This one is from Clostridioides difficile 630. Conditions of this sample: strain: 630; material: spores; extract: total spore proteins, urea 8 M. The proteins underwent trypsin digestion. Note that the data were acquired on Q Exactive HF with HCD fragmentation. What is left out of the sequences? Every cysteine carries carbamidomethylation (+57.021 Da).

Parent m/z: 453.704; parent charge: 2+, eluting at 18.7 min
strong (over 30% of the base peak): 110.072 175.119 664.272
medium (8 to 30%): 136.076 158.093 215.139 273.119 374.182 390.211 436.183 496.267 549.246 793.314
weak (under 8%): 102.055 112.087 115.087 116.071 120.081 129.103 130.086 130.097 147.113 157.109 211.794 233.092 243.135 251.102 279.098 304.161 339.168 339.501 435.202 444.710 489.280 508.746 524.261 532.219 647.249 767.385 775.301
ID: LEDNMER, probability 99%
PTMs: none | Calculated monoisotopic mass: 905.3913 Da | Share of listed intensity explained: 58% | Cleavages seen: 6 of 6 | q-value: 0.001 | Species: Clostridioides difficile | Precursor neutral mass: 905.393 Da
Interpreted peaks:
| m/z | ion |
|---|---|
| 102.055 | immonium E |
| 112.087 | immonium R-NH3 |
| 157.109 | y1-H2O |
| 158.093 | y1-NH3 |
| 175.119 | y1 |
| 215.139 | a2 |
| 243.135 | b2 |
| 304.161 | y2 |
| 435.202 | y3 |
| 532.219 | y4-NH3 |
| 549.246 | y4 |
| 647.249 | y5-NH3 |
| 664.272 | y5 |
| 775.301 | y6-H2O |
| 793.314 | y6 |